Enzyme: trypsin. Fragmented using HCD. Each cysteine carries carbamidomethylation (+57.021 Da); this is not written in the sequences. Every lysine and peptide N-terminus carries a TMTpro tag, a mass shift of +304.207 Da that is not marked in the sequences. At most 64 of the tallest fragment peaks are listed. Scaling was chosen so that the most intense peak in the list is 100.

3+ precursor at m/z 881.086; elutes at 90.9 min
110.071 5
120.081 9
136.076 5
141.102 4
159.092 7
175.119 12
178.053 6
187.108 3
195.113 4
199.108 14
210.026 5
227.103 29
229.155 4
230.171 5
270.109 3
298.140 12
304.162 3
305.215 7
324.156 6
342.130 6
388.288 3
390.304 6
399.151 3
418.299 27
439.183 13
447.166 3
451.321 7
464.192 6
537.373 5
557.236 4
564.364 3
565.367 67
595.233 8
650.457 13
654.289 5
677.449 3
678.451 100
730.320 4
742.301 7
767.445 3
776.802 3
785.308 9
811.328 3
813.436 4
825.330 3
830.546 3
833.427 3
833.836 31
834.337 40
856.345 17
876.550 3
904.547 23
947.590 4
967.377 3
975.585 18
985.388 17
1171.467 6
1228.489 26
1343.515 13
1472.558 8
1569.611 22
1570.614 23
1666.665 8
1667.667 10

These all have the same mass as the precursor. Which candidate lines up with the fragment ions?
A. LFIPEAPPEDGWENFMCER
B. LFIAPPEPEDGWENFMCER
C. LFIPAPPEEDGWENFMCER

The peptide is LFIPEAPPEDGWENFMCER (A). How many b and y ions match? 20 for A, 16 for B and 14 for C.

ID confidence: almost certain
Labelled peaks: 120.081 immonium F, 159.092 immonium W, 175.119 y(1), 195.113 internal-PP, 199.108 internal-PE-28, 227.103 internal-PE, 298.140 internal-PEA, 304.162 y(2), 305.215 cleaved tag, 324.156 internal-PPE, 342.130 internal-PED, 390.304 a(1), 399.151 internal-PEDG, 418.299 b(1), 439.183 internal-PPED, 447.166 y(3)-17, 464.192 y(3), 537.373 a(2), 565.367 b(2), 595.233 y(4), 650.457 a(3), 678.451 b(3), 742.301 y(5), 776.802 y(12)-17^2+, 785.308 y(12)^2+, 825.330 y(13)-17^2+, 833.836 y(13)^2+, 834.337 y(13)^2+ isotope, 856.345 y(6), 876.550 a(5), 904.547 b(5), 947.590 a(6), 967.377 y(7)-18, 975.585 b(6), 985.388 y(7), 1171.467 y(8), 1228.489 y(9), 1343.515 y(10), 1472.558 y(11), 1569.611 y(12), 1570.614 y(12) isotope, 1666.665 y(13), 1667.667 y(13) isotope